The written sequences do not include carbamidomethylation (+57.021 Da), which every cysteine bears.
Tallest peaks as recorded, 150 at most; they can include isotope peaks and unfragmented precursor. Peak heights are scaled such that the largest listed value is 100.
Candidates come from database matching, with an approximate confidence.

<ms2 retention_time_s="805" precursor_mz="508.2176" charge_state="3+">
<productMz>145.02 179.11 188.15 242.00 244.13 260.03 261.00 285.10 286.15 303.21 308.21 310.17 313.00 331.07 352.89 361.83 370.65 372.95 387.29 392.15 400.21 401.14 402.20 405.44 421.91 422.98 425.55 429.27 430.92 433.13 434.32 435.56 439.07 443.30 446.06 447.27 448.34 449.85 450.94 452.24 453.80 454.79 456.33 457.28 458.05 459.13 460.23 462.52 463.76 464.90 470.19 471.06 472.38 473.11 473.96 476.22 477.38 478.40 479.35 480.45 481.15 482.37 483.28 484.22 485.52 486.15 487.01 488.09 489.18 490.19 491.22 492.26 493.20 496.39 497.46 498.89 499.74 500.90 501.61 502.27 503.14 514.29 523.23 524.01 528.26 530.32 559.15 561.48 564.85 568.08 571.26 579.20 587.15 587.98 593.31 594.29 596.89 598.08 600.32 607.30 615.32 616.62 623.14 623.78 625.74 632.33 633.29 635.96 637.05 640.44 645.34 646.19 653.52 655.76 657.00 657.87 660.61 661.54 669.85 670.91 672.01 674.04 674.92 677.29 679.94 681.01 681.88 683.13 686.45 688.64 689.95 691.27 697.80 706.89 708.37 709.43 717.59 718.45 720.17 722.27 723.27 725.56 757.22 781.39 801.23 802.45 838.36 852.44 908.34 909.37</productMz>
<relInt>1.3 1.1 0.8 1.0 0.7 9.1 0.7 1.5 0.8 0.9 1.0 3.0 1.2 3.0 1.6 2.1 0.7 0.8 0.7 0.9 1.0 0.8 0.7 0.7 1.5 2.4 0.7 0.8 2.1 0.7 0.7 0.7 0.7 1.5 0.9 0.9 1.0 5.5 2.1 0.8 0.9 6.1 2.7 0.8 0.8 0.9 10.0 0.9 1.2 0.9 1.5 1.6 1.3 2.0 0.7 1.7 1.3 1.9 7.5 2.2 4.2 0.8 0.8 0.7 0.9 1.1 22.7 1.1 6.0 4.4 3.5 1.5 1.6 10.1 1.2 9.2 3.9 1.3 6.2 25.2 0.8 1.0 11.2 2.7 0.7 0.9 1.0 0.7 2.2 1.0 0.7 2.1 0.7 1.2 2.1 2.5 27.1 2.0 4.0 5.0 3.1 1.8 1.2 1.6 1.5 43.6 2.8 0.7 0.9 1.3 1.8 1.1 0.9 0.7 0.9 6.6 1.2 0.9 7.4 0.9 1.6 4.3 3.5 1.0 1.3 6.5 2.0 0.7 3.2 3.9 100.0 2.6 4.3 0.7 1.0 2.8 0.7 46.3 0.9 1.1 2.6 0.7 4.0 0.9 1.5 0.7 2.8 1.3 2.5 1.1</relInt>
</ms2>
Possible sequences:
1) SGDAFHGEQM(+15.99)HYK | high, 99%
Molecular formula: C65H91N19O22S | Monoisotopic mass: 1521.6307 Da | Precursor error: +0.2 ppm | Intensity explained: 51% | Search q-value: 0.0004 | Precursor neutral mass: 1521.631 Da
Fragment assignments:
* 260.03 = b3
* 310.17 = y2
* 331.07 = b4
* 460.23 = b5-H2O or y11+++
* 502.27 = precursor-H2O+++
* 523.23 = y8++
* 594.29 = y4
* 596.89 = y9++
* 607.30 = b11++
* 615.32 = b6
* 632.33 = y10++
* 689.95 = y11++
* 718.45 = y12++
* 908.34 = y7
* 909.37 = y7 iso1

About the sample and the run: Spectra were recorded on Orbitrap Fusion ETD using CID fragmentation. Fragment m/z values are accurate only to about 0.5. Sample: chemically synthesised peptides.